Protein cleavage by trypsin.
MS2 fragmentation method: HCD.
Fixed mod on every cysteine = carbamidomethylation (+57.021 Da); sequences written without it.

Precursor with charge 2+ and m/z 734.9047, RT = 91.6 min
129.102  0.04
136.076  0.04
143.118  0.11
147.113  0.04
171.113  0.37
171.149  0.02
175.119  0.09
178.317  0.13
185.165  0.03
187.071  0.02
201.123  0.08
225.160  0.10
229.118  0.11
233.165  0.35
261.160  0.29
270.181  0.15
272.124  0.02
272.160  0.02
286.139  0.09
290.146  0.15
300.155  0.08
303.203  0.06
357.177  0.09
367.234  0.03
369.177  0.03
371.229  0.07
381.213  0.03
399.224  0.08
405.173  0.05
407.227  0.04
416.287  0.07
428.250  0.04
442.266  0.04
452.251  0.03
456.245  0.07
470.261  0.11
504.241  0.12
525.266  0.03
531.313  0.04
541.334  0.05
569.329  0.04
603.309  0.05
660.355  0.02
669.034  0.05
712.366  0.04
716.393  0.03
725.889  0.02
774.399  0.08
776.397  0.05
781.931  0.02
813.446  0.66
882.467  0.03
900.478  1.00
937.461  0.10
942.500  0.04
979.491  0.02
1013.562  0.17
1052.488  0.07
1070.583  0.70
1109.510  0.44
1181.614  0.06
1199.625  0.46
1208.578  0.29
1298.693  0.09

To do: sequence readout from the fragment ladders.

Converting the precursor at m/z 734.9047 (2+) to neutral mass gives 1467.795 Da.

y ladder as read from the C-terminus, with water plus a proton (19.018) as the base:
y1 175.119: +156.101 = R
y2 290.146: +115.027 = D
y3 405.173: +115.027 = D
y4 504.241: +99.068 = V
y5 603.309: +99.068 = V
y6 716.393: +113.084 = L/I
y7 813.446: +97.053 = P
y8 900.478: +87.032 = S
y9 1013.562: +113.084 = L/I
y10 1070.583: +57.021 = G
y11 1199.625: +129.042 = E
y12 1298.693: +99.068 = V
Gap from the last y ion to MH+: 170.11 = tentatively A + V, or G + L/I, order unknown

In the b series, reading runs from the N-terminus and begins at a proton (1.007):
b2 171.113: +170.106 = tentatively A + V, or G + L/I, order unknown
b3 270.181: +99.068 = V
b4 399.224: +129.043 = E
b5 456.245: +57.021 = G
b6 569.329: +113.084 = L/I

That gives [170.106 Da]VEGLSPLVVDDR; these steps do not settle the rest. Leu and Ile weigh the same, so both are written L.

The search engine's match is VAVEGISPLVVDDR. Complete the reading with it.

Gap 170.106 -> VA (170.106)
Its calculated mass is 1467.793 Da, and the precursor gives 1467.795.

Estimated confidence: 0.99
Peak annotations: 143.118 = a2, 171.113 = b2, 175.119 = y1, 187.071 = internal-EG, 201.123 = internal-IS, 229.118 = internal-VE, 270.181 = b3, 286.139 = internal-VEG, 290.146 = y2, 300.155 = internal-AVE, 357.177 = internal-AVEG, 371.229 = a4, 381.213 = b4-18, 399.224 = b4, 405.173 = y3, 407.227 = y7^2+, 428.250 = a5, 456.245 = b5, 504.241 = y4, 541.334 = a6, 569.329 = b6, 603.309 = y5, 716.393 = y6, 813.446 = y7, 882.467 = y8-18, 900.478 = y8, 1013.562 = y9, 1070.583 = y10, 1181.614 = y11-18, 1199.625 = y11, 1298.693 = y12